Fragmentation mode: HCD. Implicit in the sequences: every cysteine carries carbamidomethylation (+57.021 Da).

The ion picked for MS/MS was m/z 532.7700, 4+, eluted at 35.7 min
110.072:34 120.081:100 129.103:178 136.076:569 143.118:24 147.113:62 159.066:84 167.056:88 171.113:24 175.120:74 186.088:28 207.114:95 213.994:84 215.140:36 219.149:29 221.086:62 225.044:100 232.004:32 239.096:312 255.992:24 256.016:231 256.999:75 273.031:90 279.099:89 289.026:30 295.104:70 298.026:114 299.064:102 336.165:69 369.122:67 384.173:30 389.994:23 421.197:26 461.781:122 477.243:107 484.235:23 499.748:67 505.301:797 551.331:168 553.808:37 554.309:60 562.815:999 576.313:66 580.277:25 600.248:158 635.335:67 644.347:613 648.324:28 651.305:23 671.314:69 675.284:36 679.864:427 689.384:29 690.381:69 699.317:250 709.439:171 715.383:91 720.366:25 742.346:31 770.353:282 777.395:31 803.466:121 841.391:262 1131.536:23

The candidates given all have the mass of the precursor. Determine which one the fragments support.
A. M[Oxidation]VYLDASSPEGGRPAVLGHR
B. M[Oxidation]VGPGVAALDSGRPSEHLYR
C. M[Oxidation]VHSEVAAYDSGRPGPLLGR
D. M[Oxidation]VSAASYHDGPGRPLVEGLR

C fits best. How many b and y ions match? 1 for A, 2 for B, 14 for C and 1 for D.

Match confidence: 90%
Identified fragments:
  110.072 imm. H
  136.076 imm. Y
  143.118 int(VA-CO)
  171.113 int(VA)
  175.120 y1
  279.099 int(YD)
  384.173 b3
  421.197 b8 2+
  461.781 y9 2+
  505.301 y10 2+
  553.808 y11-H2O 2+
  562.815 y11 2+
  600.248 b5
  635.335 y12-H2O 2+
  644.347 y12 2+
  679.864 y13 2+
  699.317 b6
  709.439 y7
  715.383 y14 2+
  770.353 b7
  777.395 b8-CH4SO
  841.391 b8